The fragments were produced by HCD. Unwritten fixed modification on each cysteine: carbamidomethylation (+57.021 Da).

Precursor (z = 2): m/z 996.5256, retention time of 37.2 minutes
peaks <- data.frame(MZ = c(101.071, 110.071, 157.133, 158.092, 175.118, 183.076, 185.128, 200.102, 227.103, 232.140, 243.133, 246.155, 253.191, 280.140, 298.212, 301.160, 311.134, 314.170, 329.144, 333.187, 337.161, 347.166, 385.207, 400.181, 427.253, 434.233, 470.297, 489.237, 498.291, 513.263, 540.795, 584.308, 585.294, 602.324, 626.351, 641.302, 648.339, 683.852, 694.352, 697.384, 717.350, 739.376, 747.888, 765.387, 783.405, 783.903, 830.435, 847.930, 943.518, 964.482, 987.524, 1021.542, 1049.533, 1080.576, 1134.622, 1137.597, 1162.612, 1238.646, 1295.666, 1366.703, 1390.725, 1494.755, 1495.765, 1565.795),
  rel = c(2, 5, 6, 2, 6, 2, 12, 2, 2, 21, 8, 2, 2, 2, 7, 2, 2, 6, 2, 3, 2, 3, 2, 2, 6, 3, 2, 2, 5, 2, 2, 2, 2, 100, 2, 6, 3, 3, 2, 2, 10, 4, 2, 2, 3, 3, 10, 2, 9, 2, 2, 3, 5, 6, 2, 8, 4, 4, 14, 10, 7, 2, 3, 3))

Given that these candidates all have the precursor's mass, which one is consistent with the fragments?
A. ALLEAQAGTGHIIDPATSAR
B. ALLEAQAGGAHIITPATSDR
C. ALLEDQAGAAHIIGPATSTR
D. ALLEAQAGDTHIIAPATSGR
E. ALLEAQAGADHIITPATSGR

A (ALLEAQAGTGHIIDPATSAR). b and y ions with a match: 30 for A, 17 for B, 8 for C, 18 for D and 19 for E.

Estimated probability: 0.99
Matched peaks:
immonium Q: 101.07
immonium H: 110.07
a2: 157.13
y1-NH3: 158.09
y1: 175.12
b2: 185.13
internal-AQ: 200.10
internal-LE: 243.13
y2: 246.16
b3: 298.21
internal-EAQ-H2O: 311.13
internal-LEA: 314.17
internal-EAQ: 329.14
y3: 333.19
internal-EAQA: 400.18
b4: 427.25
y4: 434.23
a5: 470.30
b5: 498.29
y10 2+: 540.80
y6-H2O: 584.31
y6-NH3: 585.29
y6: 602.32
b6: 626.35
y13 2+: 648.34
y14 2+: 683.85
b7: 697.38
y7: 717.35
y15-NH3 2+: 739.38
y15 2+: 747.89
y16 2+: 783.41
y16 2+ iso1: 783.90
y8: 830.44
y17 2+: 847.93
y9: 943.52
precursor-H2O 2+: 987.52
a11: 1021.54
b11: 1049.53
y10: 1080.58
a12: 1134.62
y11: 1137.60
b12: 1162.61
y12: 1238.65
y13: 1295.67
y14: 1366.70
b14: 1390.73
y15: 1494.76
y15 iso1: 1495.77
y16: 1565.80